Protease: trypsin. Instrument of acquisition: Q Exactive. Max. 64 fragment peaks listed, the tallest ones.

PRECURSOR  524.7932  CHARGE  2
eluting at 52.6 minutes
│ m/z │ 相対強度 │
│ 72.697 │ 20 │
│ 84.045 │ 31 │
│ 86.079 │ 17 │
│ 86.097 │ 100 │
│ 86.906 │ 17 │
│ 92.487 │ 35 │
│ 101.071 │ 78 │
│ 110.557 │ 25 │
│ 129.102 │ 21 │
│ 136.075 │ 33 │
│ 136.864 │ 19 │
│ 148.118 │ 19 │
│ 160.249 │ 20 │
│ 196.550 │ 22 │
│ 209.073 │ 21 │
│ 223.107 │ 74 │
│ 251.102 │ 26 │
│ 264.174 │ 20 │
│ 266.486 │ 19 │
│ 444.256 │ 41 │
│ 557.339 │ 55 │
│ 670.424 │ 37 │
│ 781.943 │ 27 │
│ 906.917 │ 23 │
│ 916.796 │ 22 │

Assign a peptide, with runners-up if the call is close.
1. SYQIIATPR (prob. 99%)

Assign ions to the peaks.
444.256 y4, 557.339 y5, 670.424 y6, 251.102 b2, 223.107 a2, 84.045 Imm-Q-NH3, 86.097 Imm-L/I, 101.071 Imm-Q, 136.075 Imm-Y